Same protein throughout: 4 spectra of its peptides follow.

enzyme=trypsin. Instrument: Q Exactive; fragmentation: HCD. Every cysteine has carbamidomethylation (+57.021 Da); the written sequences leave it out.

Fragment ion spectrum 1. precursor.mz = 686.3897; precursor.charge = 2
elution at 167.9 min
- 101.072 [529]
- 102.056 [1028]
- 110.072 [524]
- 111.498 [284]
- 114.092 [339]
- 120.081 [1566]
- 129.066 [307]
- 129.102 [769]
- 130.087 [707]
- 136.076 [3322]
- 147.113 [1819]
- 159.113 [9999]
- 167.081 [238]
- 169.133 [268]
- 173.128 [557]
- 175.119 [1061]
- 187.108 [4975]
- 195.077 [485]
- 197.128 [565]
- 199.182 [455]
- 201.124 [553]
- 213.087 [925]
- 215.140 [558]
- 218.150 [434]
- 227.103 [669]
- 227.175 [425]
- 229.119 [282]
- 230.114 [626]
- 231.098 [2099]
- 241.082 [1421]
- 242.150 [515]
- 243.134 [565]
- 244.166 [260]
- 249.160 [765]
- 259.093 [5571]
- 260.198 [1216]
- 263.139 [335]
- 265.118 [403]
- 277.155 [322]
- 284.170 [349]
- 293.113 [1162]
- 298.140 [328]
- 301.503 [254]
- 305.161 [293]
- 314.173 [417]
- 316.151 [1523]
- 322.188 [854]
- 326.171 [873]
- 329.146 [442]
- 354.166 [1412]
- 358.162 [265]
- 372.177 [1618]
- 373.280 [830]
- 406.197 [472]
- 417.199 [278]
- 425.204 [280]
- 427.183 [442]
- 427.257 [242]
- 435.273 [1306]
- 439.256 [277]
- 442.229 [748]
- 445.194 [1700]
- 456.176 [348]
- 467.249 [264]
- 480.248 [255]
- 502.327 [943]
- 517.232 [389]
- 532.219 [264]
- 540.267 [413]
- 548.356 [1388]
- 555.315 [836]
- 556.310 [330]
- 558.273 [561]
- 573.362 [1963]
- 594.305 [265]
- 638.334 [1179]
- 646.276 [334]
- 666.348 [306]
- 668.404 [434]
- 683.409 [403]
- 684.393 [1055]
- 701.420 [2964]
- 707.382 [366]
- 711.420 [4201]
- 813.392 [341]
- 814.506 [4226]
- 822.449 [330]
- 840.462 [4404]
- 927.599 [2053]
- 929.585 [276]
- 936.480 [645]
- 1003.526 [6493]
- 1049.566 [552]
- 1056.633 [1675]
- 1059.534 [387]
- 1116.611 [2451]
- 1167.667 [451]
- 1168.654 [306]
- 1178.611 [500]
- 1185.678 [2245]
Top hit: SVEELLQAEILK (prob. 99%)
Fragment ions: 101.07 is immonium Q, 102.06 is immonium E, 129.10 is y1-H2O, 130.09 is y1-NH3, 147.11 is y1, 159.11 is a2, 187.11 is b2, 260.20 is y2, 298.14 is b3-H2O, 314.17 is int AEI, 316.15 is b3, 329.15 is int QAE, 354.17 is int EEL-H2O, 358.16 is int VEE, 372.18 is int EEL, 373.28 is y3, 417.20 is a4, 427.18 is b4-H2O, 427.26 is int AEIL, 442.23 is int LQAE, 445.19 is b4, 502.33 is y4, 540.27 is b5-H2O, 558.27 is b5, 573.36 is y5, 683.41 is y6-H2O, 684.39 is y6-NH3, 701.42 is y6, 814.51 is y7, 1056.63 is y9, 1167.67 is y10-H2O, 1168.65 is y10-NH3, 1185.68 is y10

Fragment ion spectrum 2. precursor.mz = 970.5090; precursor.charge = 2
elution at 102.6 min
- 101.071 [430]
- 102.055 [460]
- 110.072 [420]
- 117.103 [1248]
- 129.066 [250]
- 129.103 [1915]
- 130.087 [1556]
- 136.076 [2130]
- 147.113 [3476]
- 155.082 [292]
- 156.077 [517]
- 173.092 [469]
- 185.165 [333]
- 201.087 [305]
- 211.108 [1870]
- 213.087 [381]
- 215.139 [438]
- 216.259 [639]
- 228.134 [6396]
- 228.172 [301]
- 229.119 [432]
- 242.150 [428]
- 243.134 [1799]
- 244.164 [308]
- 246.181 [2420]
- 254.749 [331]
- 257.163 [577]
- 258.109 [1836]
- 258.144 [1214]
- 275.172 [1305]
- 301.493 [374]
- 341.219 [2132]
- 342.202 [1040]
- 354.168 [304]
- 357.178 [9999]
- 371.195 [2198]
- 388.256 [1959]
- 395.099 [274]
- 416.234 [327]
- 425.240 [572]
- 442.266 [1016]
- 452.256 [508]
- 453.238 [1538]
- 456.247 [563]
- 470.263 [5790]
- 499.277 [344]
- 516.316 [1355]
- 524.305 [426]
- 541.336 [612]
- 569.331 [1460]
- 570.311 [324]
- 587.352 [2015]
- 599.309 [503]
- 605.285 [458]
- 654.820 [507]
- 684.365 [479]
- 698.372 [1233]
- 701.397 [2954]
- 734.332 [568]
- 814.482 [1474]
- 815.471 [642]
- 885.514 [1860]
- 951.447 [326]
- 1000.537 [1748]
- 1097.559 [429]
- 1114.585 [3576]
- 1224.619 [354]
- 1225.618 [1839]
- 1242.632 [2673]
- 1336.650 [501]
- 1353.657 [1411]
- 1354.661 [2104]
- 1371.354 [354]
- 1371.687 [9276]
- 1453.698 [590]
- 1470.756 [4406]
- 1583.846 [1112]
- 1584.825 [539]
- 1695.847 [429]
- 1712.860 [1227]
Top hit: VQELVEQNDALNAQLQK (prob. 99%)
Fragment ions: 101.07 is immonium Q, 102.06 is immonium E, 129.10 is y1-H2O, 130.09 is y1-NH3, 147.11 is y1, 211.11 is b2-NH3, 215.14 is int EL-CO, 228.13 is b2, 229.12 is int VE, 242.15 is int QL, 243.13 is int EL, 257.16 is y2-H2O, 258.11 is int QE, 258.14 is y2-NH3, 275.17 is y2, 342.20 is int ELV, 357.18 is b3, 371.20 is int QEL, 388.26 is y3, 442.27 is a4, 452.26 is b4-H2O, 453.24 is b4-NH3, 470.26 is b4, 516.32 is y4, 541.34 is a5, 569.33 is b5, 587.35 is y5, 684.37 is y6-NH3, 698.37 is b6, 701.40 is y6, 814.48 is y7, 885.51 is y8, 1000.54 is y9, 1097.56 is y10-NH3, 1114.59 is y10, 1225.62 is y11-NH3, 1336.65 is b12-NH3, 1353.66 is b12, 1354.66 is y12-NH3, 1371.69 is y12, 1470.76 is y13, 1583.85 is y14, 1695.85 is y15-NH3

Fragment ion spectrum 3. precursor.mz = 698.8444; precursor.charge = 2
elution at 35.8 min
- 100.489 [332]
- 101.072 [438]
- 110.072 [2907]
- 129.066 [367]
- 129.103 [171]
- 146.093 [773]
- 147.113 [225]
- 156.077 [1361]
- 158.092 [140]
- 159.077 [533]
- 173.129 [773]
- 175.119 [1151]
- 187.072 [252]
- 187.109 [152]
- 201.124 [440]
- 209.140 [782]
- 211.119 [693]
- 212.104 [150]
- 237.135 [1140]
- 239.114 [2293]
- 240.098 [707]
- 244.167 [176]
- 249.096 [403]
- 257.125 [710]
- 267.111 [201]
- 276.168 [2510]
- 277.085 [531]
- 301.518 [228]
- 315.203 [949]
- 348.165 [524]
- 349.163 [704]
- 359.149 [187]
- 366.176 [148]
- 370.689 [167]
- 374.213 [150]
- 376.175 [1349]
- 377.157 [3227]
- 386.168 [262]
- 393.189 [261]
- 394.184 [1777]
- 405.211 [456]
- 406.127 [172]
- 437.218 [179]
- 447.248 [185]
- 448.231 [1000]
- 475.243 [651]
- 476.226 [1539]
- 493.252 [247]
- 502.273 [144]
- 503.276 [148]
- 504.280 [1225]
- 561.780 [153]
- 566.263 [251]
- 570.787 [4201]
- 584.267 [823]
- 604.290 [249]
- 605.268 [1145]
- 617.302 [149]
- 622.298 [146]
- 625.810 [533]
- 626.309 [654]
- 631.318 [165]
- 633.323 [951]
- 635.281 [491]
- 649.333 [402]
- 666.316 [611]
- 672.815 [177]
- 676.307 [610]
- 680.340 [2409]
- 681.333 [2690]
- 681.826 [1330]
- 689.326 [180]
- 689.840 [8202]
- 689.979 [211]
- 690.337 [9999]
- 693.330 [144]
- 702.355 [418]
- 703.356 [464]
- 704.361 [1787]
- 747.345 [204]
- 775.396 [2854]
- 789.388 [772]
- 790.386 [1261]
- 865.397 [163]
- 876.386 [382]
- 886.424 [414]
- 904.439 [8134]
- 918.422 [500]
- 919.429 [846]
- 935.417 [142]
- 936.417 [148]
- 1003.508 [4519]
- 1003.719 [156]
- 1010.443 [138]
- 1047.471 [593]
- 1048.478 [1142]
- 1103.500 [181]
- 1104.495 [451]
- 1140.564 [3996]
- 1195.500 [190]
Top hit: QQHVEAAEVETR (prob. 99%)
Fragment ions: 101.07 is a1, 110.07 is immonium H, 158.09 is y1-NH3, 175.12 is y1, 209.14 is int HV-CO, 237.14 is int HV, 239.11 is b2-H2O, 240.10 is b2-NH3, 257.13 is b2, 276.17 is y2, 348.17 is int HVE-H2O, 366.18 is int HVE, 376.18 is b3-H2O, 377.16 is b3-NH3, 394.18 is b3, 405.21 is y3, 437.22 is int HVEA, 475.24 is b4-H2O, 476.23 is b4-NH3, 493.25 is b4, 504.28 is y4, 561.78 is y10-H2O^2, 570.79 is y10^2, 604.29 is b5-H2O, 605.27 is b5-NH3, 622.30 is b5, 625.81 is y11-H2O^2, 626.31 is y11-NH3^2, 633.32 is y5, 676.31 is b6-NH3, 689.84 is precursor-H2O^2, 690.34 is precursor-NH3^2, 693.33 is b6, 704.36 is y6, 747.35 is b7-NH3, 775.40 is y7, 876.39 is b8-NH3, 886.42 is y8-H2O, 904.44 is y8, 1003.51 is y9, 1104.50 is b10-NH3, 1140.56 is y10

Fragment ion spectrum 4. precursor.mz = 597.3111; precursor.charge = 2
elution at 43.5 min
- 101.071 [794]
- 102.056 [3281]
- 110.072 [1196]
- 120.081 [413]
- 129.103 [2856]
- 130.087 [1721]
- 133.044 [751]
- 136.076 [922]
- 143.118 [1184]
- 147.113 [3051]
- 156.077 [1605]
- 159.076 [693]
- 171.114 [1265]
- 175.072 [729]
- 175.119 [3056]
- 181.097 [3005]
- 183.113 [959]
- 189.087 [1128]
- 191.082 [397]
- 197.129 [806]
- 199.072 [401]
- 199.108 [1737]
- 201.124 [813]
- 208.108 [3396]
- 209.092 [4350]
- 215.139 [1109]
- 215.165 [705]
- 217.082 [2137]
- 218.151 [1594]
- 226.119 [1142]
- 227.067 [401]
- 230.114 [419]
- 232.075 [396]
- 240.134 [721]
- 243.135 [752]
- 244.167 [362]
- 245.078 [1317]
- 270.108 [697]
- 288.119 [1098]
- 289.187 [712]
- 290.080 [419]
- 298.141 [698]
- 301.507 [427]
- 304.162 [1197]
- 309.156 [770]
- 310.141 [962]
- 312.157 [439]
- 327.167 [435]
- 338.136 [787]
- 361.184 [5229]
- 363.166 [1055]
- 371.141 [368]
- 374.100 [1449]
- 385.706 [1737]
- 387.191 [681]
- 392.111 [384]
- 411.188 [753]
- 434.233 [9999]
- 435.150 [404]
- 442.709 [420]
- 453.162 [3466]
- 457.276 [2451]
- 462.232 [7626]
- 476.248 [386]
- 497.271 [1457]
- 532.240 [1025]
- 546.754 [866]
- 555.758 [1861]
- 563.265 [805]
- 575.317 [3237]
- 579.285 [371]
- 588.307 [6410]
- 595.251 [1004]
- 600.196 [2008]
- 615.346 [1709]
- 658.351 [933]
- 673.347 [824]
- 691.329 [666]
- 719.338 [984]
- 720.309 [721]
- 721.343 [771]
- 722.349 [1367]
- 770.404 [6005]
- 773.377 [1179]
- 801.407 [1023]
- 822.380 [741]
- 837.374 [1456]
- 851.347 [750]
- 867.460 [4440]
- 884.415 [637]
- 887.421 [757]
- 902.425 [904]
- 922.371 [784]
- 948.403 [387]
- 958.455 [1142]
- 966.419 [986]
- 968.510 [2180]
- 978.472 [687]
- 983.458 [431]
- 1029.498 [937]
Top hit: QPTPPSEPAAAK (prob. 99%)
Fragment ions: 101.07 is a1, 102.06 is immonium E, 129.10 is y1-H2O, 130.09 is y1-NH3, 147.11 is y1, 201.12 is y2-NH3, 208.11 is b2-H2O, 209.09 is b2-NH3, 218.15 is y2, 226.12 is b2, 240.13 is int PAA, 289.19 is y3, 298.14 is int EPA, 309.16 is b3-H2O, 310.14 is b3-NH3, 327.17 is b3, 385.71 is y8^2, 411.19 is int PPSE, 434.23 is y9^2, 457.28 is y5, 476.25 is y10-NH3^2, 588.31 is precursor-H2O^2, 673.35 is y7, 719.34 is b7-H2O, 770.40 is y8, 867.46 is y9, 887.42 is b9-H2O, 958.46 is b10-H2O, 968.51 is y10, 1029.50 is b11-H2O

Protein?
Kinectin (KTN1, Q90631, Gallus gallus).

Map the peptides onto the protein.
QPTPPSEPAAAK (151-162), VQELVEQNDALNAQLQK (565-581), SVEELLQAEILK (815-826), QQHVEAAEVETR (1068-1079).

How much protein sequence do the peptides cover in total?
Together they cover 53 out of 1364 residues (4%).